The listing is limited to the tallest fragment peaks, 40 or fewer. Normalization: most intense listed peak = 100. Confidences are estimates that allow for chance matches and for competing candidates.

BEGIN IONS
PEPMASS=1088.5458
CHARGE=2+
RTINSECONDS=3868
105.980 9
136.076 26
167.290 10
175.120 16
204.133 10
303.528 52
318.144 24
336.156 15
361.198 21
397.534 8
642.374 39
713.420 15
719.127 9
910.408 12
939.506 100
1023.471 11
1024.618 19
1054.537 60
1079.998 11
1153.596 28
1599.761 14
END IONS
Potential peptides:
#1 ATYLQDW(+31.99)LVDPEAPLAWR, highly likely
Chemical formula: C101H146N24O30
Mass error: +6.1 ppm
Intensity explained: 75%
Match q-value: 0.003
Neutral mass: 2175.077 Da
Order not fixed by the main ion series: A1-Y3, L4-Q5, D6-W7, P11-E12, P14-A16
Assignments:
* 939.506 = y8
* 1054.537 = y9
* 642.374 = y5
* 1153.596 = y10
* 136.076 = immonium Y
* 318.144 = b3-H2O
* 361.198 = y2
* 175.120 = y1
* 336.156 = b3
* 713.420 = y6
* 1599.761 = y13
* 910.408 = b7
* 1023.471 = b8

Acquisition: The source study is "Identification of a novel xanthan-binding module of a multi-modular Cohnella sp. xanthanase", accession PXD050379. The sample originates from Cohnella sp. Experimental condition: strain: 56 VKM B-36720; genome: JAZDQE000000000; material: culture supernatant (secretome); extract: in-gel tryptic digest. The digest was prepared with trypsin. Instrument = Q Exactive HF; fragmentation = HCD.